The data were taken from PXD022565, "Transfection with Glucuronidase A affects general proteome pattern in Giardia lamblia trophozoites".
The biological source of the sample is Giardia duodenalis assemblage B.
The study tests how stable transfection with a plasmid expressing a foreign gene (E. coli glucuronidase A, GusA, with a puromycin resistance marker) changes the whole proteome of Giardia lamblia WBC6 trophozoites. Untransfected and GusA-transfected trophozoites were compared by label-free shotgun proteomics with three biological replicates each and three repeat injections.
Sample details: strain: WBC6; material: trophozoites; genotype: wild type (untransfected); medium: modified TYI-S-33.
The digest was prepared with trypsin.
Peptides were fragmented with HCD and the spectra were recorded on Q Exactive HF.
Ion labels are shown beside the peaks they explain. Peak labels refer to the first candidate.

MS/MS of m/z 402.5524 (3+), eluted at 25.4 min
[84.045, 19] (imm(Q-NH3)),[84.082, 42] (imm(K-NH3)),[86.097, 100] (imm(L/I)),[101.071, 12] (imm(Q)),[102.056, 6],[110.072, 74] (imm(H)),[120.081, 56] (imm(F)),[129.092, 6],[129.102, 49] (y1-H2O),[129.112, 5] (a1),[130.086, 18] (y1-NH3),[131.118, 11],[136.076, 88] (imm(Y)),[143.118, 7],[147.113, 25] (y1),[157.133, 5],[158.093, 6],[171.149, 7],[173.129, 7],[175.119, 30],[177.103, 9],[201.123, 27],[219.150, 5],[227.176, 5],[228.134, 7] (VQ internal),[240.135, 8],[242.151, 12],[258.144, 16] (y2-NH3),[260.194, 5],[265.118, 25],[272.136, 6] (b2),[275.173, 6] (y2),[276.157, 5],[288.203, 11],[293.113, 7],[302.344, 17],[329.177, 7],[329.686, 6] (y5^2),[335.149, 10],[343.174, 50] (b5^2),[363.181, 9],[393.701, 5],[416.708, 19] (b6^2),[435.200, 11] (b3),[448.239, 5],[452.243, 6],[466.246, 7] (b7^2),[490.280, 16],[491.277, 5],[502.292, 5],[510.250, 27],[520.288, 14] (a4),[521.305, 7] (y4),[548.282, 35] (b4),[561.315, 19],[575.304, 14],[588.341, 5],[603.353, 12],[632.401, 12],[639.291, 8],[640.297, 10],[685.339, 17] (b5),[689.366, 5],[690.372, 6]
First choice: RDYLHFVQK (prob. 0.99)
Modified residues: none
Formula: C56H84N16O14
Calculated mass: 1204.6353 Da
Precursor mass error: +0.1 ppm
Explained intensity: 63%
Taxon: Giardia duodenalis
Precursor neutral mass: 1204.635 Da